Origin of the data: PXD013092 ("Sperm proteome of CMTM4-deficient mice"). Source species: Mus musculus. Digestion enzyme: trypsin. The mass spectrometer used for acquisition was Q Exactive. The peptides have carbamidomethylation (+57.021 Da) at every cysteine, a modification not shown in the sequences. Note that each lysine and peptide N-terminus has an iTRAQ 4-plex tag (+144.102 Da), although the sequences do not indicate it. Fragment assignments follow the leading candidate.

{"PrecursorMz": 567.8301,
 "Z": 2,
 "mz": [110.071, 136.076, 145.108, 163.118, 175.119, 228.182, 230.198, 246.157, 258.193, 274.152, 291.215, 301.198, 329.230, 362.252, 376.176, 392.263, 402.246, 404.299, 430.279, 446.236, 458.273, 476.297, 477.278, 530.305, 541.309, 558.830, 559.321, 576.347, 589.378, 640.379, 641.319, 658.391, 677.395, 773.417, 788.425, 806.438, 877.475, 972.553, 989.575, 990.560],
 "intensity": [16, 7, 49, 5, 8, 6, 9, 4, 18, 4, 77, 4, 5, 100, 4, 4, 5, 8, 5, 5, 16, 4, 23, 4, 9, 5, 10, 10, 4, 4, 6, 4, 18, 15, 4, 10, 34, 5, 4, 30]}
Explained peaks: 145.108 [intact tag], 230.198 [a1], 258.193 [b1], 291.215 [y1], 329.230 [b2], 362.252 [y2], 430.279 [a3], 458.273 [b3], 477.278 [y3], 541.309 [b4-H2O], 558.830 [p-H2O++], 559.321 [b4], 576.347 [y4], 640.379 [b5-H2O], 658.391 [b5], 677.395 [y5], 773.417 [b6], 788.425 [y6-H2O], 806.438 [y6], 877.475 [y7]
Candidates:
1. IAETVDAK: probable, 90%
Molecular formula: C44[13C]6H87N11[15N]2O16; Theoretical neutral mass: 1133.6536 Da; Precursor mass error: -7.0 ppm; Share of listed intensity explained: 76%; Source protein: Tektin-3 (Tekt3, Q6X6Z7); Species: Mus musculus; Stretches of unproven order: none